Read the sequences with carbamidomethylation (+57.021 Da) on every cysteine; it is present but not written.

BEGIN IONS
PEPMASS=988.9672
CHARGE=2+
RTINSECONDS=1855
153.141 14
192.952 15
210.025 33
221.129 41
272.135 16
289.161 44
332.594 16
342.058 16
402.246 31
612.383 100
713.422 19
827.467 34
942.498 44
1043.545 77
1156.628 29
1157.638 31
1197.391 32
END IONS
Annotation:
  612.38 y5
  1043.55 y9
  942.50 y8
  289.16 y2
  221.13 a2
  827.47 y7
  402.25 y3
  1157.64 y10 M+1
  1156.63 y10
  713.42 y6
  272.14 y2-NH3
Best match: TFDDNNNLTDNTPLINR, probability 0.99
PTMs: none
Calculated monoisotopic mass: 1975.9235 Da
Precursor mass error: -1.9 ppm
Bond coverage: 8 of 16

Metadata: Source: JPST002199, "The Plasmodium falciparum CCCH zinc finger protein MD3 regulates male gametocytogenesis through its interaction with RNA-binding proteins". Recorded for this sample: organism: Plasmodium falciparum. Proteolysis: trypsin. Fragmented using HCD.